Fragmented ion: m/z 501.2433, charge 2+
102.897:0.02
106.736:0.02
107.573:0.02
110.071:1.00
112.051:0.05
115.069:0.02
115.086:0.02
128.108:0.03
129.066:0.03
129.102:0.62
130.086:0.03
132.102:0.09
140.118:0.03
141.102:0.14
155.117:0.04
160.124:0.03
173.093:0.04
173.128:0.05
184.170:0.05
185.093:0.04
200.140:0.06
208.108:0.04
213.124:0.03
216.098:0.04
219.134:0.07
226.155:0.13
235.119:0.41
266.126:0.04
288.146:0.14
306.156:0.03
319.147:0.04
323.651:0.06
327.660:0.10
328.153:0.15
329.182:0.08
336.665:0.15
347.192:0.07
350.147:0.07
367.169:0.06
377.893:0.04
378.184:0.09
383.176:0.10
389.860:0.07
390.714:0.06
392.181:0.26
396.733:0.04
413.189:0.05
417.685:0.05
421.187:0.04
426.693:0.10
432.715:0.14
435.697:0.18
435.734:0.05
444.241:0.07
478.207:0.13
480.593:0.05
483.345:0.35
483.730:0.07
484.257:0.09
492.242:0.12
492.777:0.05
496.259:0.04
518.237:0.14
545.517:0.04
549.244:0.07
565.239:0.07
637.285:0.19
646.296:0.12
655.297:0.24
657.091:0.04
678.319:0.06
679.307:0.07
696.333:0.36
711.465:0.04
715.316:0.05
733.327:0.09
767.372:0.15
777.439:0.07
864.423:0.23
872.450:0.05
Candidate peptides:
#1 HPAPDHQSL (prob. 99%)
Chemical formula: C43H64N14O14
Monoisotopic mass: 1000.4726 Da
From protein: Transcriptional activator MN1 (MN1, Q10571)
Residues: 514-522
Annotation: imm(H) = 110.071, y1 = 132.102, QS internal = 216.098, y2 = 219.134, b2 = 235.119, HQ internal = 266.126, b3-H2O = 288.146, b3 = 306.156, b6-H2O++ = 319.147, b6++ = 328.153, y3-H2O = 329.182, y3 = 347.192, PDH internal = 350.147, b7-H2O++ = 383.176, b7++ = 392.181, APDH internal = 421.187, b8-H2O++ = 426.693, y8++ = 432.715, b8++ = 435.697, PDHQ internal = 478.207, y4 = 484.257, precursor-H2O++ = 492.242, b5 = 518.237, PDHQS internal = 565.239, b6-H2O = 637.285, PAPDHQ internal = 646.296, b6 = 655.297, y6-H2O = 678.319, y6-NH3 = 679.307, y6 = 696.333, y7 = 767.372, y8 = 864.423

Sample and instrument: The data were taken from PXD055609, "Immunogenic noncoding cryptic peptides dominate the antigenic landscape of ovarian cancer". The sample under study is from Homo sapiens. Tumor tissue or ascites cells lysed in detergent buffer, precleared on Protein A-Sepharose, HLA class I-peptide complexes immunoaffinity-enriched, peptides eluted with 1% TFA and C18 stage-tip purified; LC-MS/MS on Orbitrap Eclipse, searched against RNA-seq-derived noncoding database. Peptides analyzed as is, no protease digest. Instrument: Orbitrap Eclipse (fragmentation by HCD).